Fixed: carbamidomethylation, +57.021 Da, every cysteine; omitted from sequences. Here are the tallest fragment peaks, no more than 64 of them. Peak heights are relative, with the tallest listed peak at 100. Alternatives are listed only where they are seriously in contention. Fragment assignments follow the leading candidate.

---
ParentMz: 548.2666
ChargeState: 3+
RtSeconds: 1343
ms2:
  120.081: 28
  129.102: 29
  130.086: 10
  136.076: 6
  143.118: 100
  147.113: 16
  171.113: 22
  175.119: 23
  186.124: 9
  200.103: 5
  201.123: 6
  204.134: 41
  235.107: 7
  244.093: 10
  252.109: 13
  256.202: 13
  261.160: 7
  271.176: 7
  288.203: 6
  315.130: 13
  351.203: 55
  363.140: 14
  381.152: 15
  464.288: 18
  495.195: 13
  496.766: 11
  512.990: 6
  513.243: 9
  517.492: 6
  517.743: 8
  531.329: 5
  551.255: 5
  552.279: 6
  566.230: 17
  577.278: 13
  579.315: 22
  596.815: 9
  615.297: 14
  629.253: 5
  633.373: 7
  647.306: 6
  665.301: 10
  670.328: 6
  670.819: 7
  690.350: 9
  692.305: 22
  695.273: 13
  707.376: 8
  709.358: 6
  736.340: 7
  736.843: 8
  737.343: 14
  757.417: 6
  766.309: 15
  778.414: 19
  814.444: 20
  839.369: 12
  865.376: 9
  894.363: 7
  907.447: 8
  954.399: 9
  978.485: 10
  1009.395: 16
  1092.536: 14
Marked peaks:
mz,ion
120.081,Imm-F
129.102,y1-H2O
130.086,y1-NH3
143.118,a2
147.113,y1
171.113,b2
186.124,y2-H2O
200.103,int AQ
204.134,y2
244.093,int DQ
252.109,int HN
261.160,int IF
315.130,int NAE
351.203,y3
381.152,int DQH
464.288,y4
495.195,int DQHN
551.255,b5
579.315,y5
615.297,y11²⁺
665.301,b6
670.328,y12-H2O²⁺
670.819,y12-NH3²⁺
690.350,y6-NH3
707.376,y6
736.340,b7
736.843,y13²⁺
737.343,y13²⁺ 13C
778.414,y7
865.376,b8
907.447,y8
978.485,y9
1092.536,y10
Sequences that fit: {"AVDQHNAEAQDIFGK": 0.99}
PTMs: none | Formula: C70H107N21O25 | Precursor mass error: +2.0 ppm | Bond coverage: 12 of 14 | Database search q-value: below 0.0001 | Taxon: Homo sapiens | Observed mass: 1641.778 Da

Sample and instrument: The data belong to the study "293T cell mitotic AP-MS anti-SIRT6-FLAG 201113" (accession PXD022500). Biological source: Homo sapiens. The sample: strain: HEK293T; material: cells; treatment: paclitaxel (mitotic arrest); time: mitosis; medium: DMEM with 10% fetal bovine serum; extract: anti-FLAG immunoprecipitation, in-gel digest. The protease used was trypsin. Precursors were fragmented using HCD; instrument: Q Exactive HF.